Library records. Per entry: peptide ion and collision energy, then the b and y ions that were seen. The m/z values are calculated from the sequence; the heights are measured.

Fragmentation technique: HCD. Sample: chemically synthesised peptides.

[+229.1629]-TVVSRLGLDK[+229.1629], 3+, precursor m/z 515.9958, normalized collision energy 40
(302.697, 20) <y3++>
(331.218, 270) <b1>
(376.276, 1000) <y1>
(386.748, 290) <b5++>
(387.750, 30) <y5++>
(430.286, 470) <b2>
(443.290, 30) <b6++>
(465.800, 30) <y6++>
(471.800, 40) <b7++>
(491.303, 550) <y2>
(509.316, 50) <y7++>
(528.342, 50) <b8++>
(529.355, 440) <b3>
(558.851, 100) <y8++>
(585.856, 510) <b9++>
(604.387, 140) <y3>
(608.385, 130) <y9++>
(616.387, 130) <b4>
(661.408, 420) <y4>
(774.492, 170) <y5>

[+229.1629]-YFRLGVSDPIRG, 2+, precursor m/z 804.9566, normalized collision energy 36
(232.140, 20) <y2>
(393.234, 50) <b1>
(442.277, 1000) <y4>
(540.302, 20) <b2>
(584.322, 160) <b8++>
(632.848, 20) <b9++>
(689.390, 10) <b10++>
(696.403, 40) <b3>
(767.441, 20) <b11++>
(800.426, 20) <y8>
(913.510, 30) <y9>
(1052.609, 30) <b7>
(1167.636, 810) <b8>

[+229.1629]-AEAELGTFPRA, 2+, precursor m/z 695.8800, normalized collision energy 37
(301.207, 370) <b1>
(343.209, 310) <y3>
(430.250, 630) <b2>
(501.287, 250) <b3>
(630.330, 1000) <b4>
(648.346, 220) <y6>
(651.356, 130) <b10++>
(743.414, 440) <b5>
(761.430, 550) <y7>
(800.435, 650) <b6>
(890.473, 330) <y8>
(901.483, 770) <b7>
(961.510, 470) <y9>
(1048.551, 320) <b8>
(1090.553, 440) <y10>

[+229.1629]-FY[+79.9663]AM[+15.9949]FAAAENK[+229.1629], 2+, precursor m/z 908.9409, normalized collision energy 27
(376.276, 720) <y1>
(377.239, 530) <b1>
(490.319, 1000) <y2>
(619.361, 490) <y3>
(620.268, 390) <b2>
(690.398, 650) <y4>
(691.305, 350) <b3>
(761.435, 750) <y5>
(832.473, 540) <y6>
(838.341, 340) <b4>
(979.541, 390) <y7>
(985.409, 290) <b5>
(1056.446, 330) <b6>
(1126.576, 90) <y8>
(1127.483, 280) <b7>
(1197.614, 140) <y9>
(1198.521, 210) <b8>
(1327.563, 430) <b9>
(1440.643, 90) <y10>
(1441.606, 250) <b10>

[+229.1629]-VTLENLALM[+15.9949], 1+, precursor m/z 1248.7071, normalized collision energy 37
(166.053, 30) <y1>
(279.137, 30) <y2>
(329.239, 320) <b1>
(430.286, 420) <b2>
(543.370, 280) <b3>
(672.413, 650) <b4>
(786.456, 1000) <b5>
(899.540, 520) <b6>
(970.577, 380) <b7>
(1083.661, 60) <b8>

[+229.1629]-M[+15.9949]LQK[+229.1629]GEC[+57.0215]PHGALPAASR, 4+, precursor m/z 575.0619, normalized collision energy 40
(175.119, 270) <y1>
(251.143, 80) <y5++>
(262.151, 30) <y2>
(333.188, 60) <y3>
(377.206, 60) <b1>
(404.225, 110) <y4>
(440.243, 80) <y9++>
(488.307, 130) <b4++>
(490.290, 60) <b2>
(501.278, 1000) <y5>
(516.817, 80) <b5++>
(519.276, 100) <b9+++>
(538.283, 120) <b10+++>
(561.962, 70) <b11+++>
(581.339, 320) <b6++>
(599.657, 30) <b12+++>
(614.362, 200) <y6>
(618.348, 20) <b3>
(661.354, 290) <b7++>
(685.399, 240) <y7>
(742.421, 960) <y8>
(879.480, 180) <y9>
(976.532, 100) <y10>
(1136.563, 20) <y11>

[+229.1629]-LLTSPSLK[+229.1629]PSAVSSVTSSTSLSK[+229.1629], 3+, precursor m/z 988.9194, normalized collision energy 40
(343.254, 1000) <b1>
(376.276, 570) <y1>
(456.338, 600) <b2>
(463.308, 580) <y2>
(557.386, 470) <b3>
(576.392, 230) <y3>
(644.418, 480) <b4>
(649.926, 350) <b8++>
(663.424, 290) <y4>
(741.471, 60) <b5>
(741.968, 150) <b10++>
(764.472, 190) <y5>
(777.487, 230) <b11++>
(827.021, 160) <b12++>
(828.503, 210) <b6>
(851.504, 220) <y6>
(870.537, 100) <b13++>
(914.053, 80) <b14++>
(938.536, 280) <y7>
(941.587, 190) <b7>
(1012.586, 60) <y16++>
(1039.583, 310) <y8>
(1138.652, 90) <y9>
(1225.684, 120) <y10>
(1298.845, 130) <b8>
(1311.752, 80) <y22++>
(1312.716, 250) <y11>
(1411.784, 50) <y12>
(1666.906, 260) <y15>

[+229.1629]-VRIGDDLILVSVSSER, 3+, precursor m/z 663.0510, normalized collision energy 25
(175.119, 136) <y1>
(382.201, 30) <y7++>
(385.740, 439) <b5++>
(391.194, 45) <y3>
(438.743, 30) <y8++>
(443.253, 1000) <b6++>
(478.226, 121) <y4>
(499.795, 136) <b7++>
(556.337, 439) <b8++>
(577.294, 121) <y5>
(612.879, 576) <b9++>
(664.326, 424) <y6>
(705.930, 167) <b11++>
(755.464, 45) <b12++>
(763.394, 348) <y7>
(798.980, 45) <b13++>
(842.496, 15) <b14++>
(876.479, 303) <y8>
(885.499, 30) <b6>
(907.017, 106) <b15++>
(989.563, 76) <y9>
(998.583, 61) <b7>
(1102.647, 379) <y10>
(1111.667, 91) <b8>
(1217.674, 167) <y11>
(1224.751, 45) <b9>
(1323.820, 15) <b10>

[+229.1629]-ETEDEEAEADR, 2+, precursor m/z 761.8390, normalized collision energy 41
(175.119, 1000) <y1>
(290.146, 60) <y2>
(359.213, 290) <b1>
(361.183, 320) <y3>
(460.260, 110) <b2>
(490.226, 50) <y4>
(561.263, 260) <y5>
(589.303, 170) <b3>
(690.305, 140) <y6>
(704.330, 500) <b4>
(819.348, 350) <y7>
(833.373, 320) <b5>
(962.415, 320) <b6>
(1033.452, 140) <b7>
(1063.417, 40) <y9>
(1162.495, 70) <b8>
(1164.465, 120) <y10>
(1233.532, 20) <b9>
(1348.559, 90) <b10>

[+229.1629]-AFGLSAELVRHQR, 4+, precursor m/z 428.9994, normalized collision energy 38
(175.119, 150) <y1>
(298.672, 20) <y4++>
(301.207, 290) <b1>
(303.178, 40) <y2>
(348.207, 50) <y5++>
(404.749, 190) <y6++>
(440.236, 110) <y3>
(448.276, 280) <b2>
(469.270, 260) <y7++>
(504.789, 270) <y8++>
(505.297, 1000) <b3>
(548.305, 620) <y9++>
(596.338, 10) <y4>
(604.847, 10) <y10++>
(618.381, 130) <b4>
(633.357, 10) <y11++>
(705.413, 30) <b5>

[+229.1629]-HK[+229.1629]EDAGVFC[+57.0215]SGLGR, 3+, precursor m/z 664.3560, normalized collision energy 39
(175.119, 560) <y1>
(232.140, 60) <y2>
(362.747, 110) <b2++>
(367.229, 190) <b1>
(402.246, 80) <y4>
(427.268, 140) <b3++>
(484.782, 1000) <b4++>
(489.278, 100) <y5>
(520.300, 110) <b5++>
(548.811, 330) <b6++>
(598.345, 330) <b7++>
(649.309, 120) <y6>
(671.880, 200) <b8++>
(751.895, 40) <b9++>
(795.411, 40) <b10++>
(796.377, 170) <y7>
(812.919, 120) <y13++>
(823.922, 90) <b11++>
(895.445, 50) <y8>
(908.974, 140) <b13++>
(952.467, 110) <y9>
(1023.504, 330) <y10>
(1138.531, 50) <y11>
(1267.574, 60) <y12>

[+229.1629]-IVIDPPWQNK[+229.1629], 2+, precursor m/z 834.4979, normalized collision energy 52
(343.254, 1000) <b1>
(376.276, 140) <y1>
(442.323, 420) <b2>
(490.319, 120) <y2>
(555.407, 50) <b3>
(618.377, 60) <y3>
(670.434, 140) <b4>
(804.457, 20) <y4>
(901.509, 30) <y5>
(998.562, 20) <y6>

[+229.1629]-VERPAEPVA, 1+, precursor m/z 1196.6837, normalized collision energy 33
(286.176, 90) <y3>
(329.239, 120) <b1>
(458.281, 140) <b2>
(614.382, 640) <b3>
(739.410, 330) <y7>
(782.472, 100) <b5>
(868.452, 50) <y8>
(911.515, 1000) <b6>
(1107.636, 120) <b8>

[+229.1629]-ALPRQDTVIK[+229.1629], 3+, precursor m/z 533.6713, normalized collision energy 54
(301.207, 1000) <b1>
(334.226, 100) <b4++>
(376.276, 320) <y1>
(398.256, 10) <b5++>
(414.291, 690) <b2>
(455.769, 140) <b6++>
(489.360, 160) <y2>
(506.293, 20) <b7++>
(511.344, 10) <b3>
(588.428, 30) <y3>
(667.445, 10) <b4>
(689.476, 20) <y4>
(910.531, 20) <b6>